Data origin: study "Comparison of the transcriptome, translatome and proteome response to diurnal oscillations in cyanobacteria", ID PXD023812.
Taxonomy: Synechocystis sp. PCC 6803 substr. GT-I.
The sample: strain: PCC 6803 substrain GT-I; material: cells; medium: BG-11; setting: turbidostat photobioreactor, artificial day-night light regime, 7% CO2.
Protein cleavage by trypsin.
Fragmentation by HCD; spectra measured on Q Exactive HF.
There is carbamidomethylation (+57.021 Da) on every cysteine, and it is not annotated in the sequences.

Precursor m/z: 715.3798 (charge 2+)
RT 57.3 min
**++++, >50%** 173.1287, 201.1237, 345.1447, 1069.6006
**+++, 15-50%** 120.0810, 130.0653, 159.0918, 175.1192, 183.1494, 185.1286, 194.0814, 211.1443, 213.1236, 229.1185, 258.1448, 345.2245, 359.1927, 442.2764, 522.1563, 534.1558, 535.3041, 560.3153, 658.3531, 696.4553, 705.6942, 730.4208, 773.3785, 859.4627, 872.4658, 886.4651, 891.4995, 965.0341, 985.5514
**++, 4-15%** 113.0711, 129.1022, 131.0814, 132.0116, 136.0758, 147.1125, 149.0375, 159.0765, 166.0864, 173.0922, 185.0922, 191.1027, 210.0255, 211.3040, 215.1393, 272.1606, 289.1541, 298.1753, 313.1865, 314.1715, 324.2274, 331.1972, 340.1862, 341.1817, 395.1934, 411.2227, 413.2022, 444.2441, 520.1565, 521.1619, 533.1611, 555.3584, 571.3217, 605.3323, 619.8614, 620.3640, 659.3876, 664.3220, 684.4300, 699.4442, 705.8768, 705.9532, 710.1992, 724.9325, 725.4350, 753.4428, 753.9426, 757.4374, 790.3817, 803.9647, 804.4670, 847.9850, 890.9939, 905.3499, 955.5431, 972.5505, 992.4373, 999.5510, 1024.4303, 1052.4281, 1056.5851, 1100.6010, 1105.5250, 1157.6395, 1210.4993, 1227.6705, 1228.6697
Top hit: DITTLLN[+0.9840]SPEGLR [highly likely]
Mods: deamidation on N7
Theoretical neutral mass: 1428.7460 Da
Precursor error: -0.7 ppm
Source protein: Adenine phosphoribosyltransferase (apt, P73935)
Observed mass: 1428.745 Da
Order not fixed by the main ion series: D1-I2, P9-E10, G11-L12
Ion assignments:
y(1)	175.1192
y(3)	345.2245
y(5)	571.3217
y(6)	658.3531
y(7)	773.3785
y(8)	886.4651
y(9)	999.5510
y(10)	1100.6010
b(2)	229.1185
b(4)-H2O	413.2022
a(2)	201.1237